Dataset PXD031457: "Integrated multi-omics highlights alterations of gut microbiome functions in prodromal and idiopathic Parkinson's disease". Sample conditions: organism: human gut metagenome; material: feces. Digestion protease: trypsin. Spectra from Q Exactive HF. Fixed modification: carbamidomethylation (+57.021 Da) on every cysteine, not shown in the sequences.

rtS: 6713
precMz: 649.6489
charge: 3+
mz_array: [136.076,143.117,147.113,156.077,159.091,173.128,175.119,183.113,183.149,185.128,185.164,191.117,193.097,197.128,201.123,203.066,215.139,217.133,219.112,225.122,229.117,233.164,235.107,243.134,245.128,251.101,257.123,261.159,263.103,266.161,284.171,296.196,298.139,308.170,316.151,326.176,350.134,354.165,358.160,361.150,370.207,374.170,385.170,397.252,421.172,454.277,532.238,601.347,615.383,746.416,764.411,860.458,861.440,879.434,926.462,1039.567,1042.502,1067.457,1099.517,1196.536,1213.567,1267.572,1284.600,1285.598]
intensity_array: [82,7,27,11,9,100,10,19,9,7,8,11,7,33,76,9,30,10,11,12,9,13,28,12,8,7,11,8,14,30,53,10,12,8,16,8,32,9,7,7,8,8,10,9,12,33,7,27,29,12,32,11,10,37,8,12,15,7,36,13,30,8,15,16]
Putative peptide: ISLSDFANGYDYFGLHK 99%
Mods: none
Formula: C91H127N21O27
Theoretical neutral mass: 1945.9210 Da
Share of listed intensity explained: 69%
Measured neutral mass: 1945.925 Da
Order taken from the database: I1-S2, L3-F6
What each peak is: 173.128: a2+, 136.076: imm. Y, 201.123: b2+, 284.171: y2+, 879.434: y7+, 1099.517: y9+, 454.277: y4+, 764.411: y6+, 350.134: SDF internal, 1213.567: y10+, 266.161: y2-H2O+, 235.107: DF-CO internal, 147.113: y1+, 601.347: y5+, 183.113: b2-H2O+, 316.151: LSD internal, 1285.598: y11+ iso1, 1284.600: y11+, 1042.502: y8+, 263.103: DF internal, 1196.536: y10-NH3+, 421.172: SDFA internal, 298.139: LSD-H2O internal, 191.117: FA-CO internal, 219.112: FA internal, 296.196: b3-H2O+, 203.066: SD internal, 397.252: y3+, 308.170: GLH internal, 1267.572: y11-NH3+